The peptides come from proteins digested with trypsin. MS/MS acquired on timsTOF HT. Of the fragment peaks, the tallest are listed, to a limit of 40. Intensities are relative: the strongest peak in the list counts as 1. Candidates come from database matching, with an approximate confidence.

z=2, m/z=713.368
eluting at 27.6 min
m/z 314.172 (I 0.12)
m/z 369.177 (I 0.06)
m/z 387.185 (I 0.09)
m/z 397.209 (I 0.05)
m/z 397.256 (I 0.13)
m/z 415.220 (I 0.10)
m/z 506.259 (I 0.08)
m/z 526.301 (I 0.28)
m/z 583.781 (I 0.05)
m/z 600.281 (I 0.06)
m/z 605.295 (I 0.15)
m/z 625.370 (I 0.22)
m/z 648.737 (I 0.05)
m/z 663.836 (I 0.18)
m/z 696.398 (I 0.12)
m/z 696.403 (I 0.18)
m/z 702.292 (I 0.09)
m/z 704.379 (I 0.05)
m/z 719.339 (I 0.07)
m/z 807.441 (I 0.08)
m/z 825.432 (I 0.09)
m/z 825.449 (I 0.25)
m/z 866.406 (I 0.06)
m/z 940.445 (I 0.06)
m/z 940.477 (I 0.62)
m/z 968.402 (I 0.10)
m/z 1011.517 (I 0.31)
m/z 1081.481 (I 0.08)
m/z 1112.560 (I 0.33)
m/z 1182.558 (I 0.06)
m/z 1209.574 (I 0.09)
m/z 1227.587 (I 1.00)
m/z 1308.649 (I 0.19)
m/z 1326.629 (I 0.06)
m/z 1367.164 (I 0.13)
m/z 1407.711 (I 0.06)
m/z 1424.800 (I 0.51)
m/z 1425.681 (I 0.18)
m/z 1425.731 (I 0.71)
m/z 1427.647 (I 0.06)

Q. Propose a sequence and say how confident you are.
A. VVDTADEAVEHIK, 0.99

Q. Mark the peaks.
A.
b(3) 314.172
b(4)-H2O 397.209
y(3) 397.256
b(4) 415.220
y(9) 2+ 506.259
y(4) 526.301
y(11)-H2O 2+ 605.295
y(5) 625.370
y(12) 2+ 663.836
y(6) 696.403
y(7)-H2O 807.441
y(7) 825.449
y(8) 940.477
y(9) 1011.517
y(10) 1112.560
y(11)-H2O 1209.574
y(11) 1227.587
y(12)-H2O 1308.649
precursor 1425.731

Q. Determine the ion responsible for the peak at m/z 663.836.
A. m/z 663.836 is y(12) 2+: the last 12 residues (VDTADEAVEHIK), charge 2+.

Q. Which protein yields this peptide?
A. Cytokinin riboside 5'-monophosphate phosphoribohydrolase (D1631_02165, A0A3M7TKN0), residues 209 to 221; number of other genes with the same peptide: 1.

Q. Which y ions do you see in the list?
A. y3, y4, y5, y6, y7, y8, y9, y10, y11 and y12.